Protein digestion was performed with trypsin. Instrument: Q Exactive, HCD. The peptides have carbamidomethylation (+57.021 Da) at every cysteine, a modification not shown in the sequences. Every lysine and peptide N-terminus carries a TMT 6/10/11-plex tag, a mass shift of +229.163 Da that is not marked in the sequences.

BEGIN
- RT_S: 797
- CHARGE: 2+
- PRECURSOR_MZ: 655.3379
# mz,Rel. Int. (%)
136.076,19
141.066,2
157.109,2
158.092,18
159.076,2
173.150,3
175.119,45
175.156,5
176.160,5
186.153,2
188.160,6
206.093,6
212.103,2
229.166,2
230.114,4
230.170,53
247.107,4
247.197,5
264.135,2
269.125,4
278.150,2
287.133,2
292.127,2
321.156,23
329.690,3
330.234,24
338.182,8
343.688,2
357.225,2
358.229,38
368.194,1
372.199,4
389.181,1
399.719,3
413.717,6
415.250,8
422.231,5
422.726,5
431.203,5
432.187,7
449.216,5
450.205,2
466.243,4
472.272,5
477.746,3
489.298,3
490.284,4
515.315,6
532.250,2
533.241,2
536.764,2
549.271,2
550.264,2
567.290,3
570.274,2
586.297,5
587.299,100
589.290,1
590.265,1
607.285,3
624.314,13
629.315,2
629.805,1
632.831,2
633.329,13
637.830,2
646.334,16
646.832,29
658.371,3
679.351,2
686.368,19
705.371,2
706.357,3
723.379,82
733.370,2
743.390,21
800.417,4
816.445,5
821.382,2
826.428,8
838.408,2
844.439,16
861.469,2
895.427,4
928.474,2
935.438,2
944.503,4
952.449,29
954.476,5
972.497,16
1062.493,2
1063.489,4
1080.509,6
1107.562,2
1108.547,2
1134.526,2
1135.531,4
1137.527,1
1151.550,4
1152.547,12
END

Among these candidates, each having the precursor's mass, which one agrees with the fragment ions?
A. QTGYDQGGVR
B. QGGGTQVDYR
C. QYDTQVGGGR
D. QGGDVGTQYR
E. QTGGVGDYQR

D, QGGDVGTQYR. Counting the matched b and y ions gives 4 for A, 9 for B, 3 for C, 17 for D and 5 for E.

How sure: 99%
Labelled peaks: [(136.076, "Y immonium"), (141.066, "int(GT-H2O)"), (157.109, "y1-H2O"), (158.092, "y1-NH3"), (159.076, "int(GT)"), (175.119, "y1"), (212.103, "int(TQ-H2O)"), (230.114, "int(TQ)"), (230.170, "intact tag"), (264.135, "int(QY-CO)"), (269.125, "int(GTQ-H2O)"), (287.133, "int(GTQ)"), (292.127, "int(QY)"), (321.156, "y2-NH3"), (330.234, "a1"), (338.182, "y2"), (358.229, "b1"), (415.250, "b2"), (449.216, "y3-NH3"), (466.243, "y3"), (472.272, "b3"), (550.264, "y4-NH3"), (567.290, "y4"), (570.274, "b4-NH3"), (587.299, "b4"), (607.285, "y5-NH3"), (624.314, "y5"), (646.334, "precursor-H2O++"), (646.832, "precursor-NH3++"), (658.371, "a5"), (686.368, "b5"), (705.371, "y6-H2O"), (706.357, "y6-NH3"), (723.379, "y6"), (743.390, "b6"), (816.445, "a7"), (821.382, "y7-NH3"), (826.428, "b7-H2O"), (838.408, "y7"), (844.439, "b7"), (895.427, "y8"), (944.503, "a8"), (952.449, "y9"), (972.497, "b8")]